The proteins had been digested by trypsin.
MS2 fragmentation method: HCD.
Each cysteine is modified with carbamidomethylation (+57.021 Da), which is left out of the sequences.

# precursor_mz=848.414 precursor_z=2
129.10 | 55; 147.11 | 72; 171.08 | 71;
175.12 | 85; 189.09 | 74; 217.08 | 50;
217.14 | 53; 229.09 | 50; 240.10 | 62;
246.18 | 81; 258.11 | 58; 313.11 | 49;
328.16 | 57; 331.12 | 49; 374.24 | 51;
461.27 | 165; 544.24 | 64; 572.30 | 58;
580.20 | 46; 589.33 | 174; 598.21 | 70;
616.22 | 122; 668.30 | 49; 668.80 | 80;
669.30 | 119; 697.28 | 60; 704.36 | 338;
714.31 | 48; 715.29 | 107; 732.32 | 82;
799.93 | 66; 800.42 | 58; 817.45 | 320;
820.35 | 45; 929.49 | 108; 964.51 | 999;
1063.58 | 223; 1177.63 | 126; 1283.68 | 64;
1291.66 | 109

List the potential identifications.
STSENNVFLDQSQVK
Confidence: 99%

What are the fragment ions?
y1 +K at 147.11, y2 +V at 246.18, y3 +Q at 374.24, y4 +S at 461.27, y5 +Q at 589.33, y6 +D at 704.36, y7 +L at 817.45, y8 +F at 964.51, y9 +V at 1063.58, y10 +N at 1177.63, y11 +N at 1291.66, b2 +ST at 189.09, b7 at 732.32, y1-H2O at 129.10, y5-NH3 at 572.30, y7-NH3 at 800.42, b2-H2O at 171.08, b3-H2O at 258.11, b6-NH3 at 616.22, b7-H2O at 714.31, b7-NH3 at 715.29, internal SE at 217.08, internal NN at 229.09, internal SEN-H2O at 313.11, internal NNV at 328.16, internal SEN at 331.12

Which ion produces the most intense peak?
Assignment for m/z 964.51: y8, i.e. the last 8 residues (FLDQSQVK), charge 1+.

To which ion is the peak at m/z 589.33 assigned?
The annotation at m/z 589.33 is y5, which stands for the last 5 residues (QSQVK), charge 1+.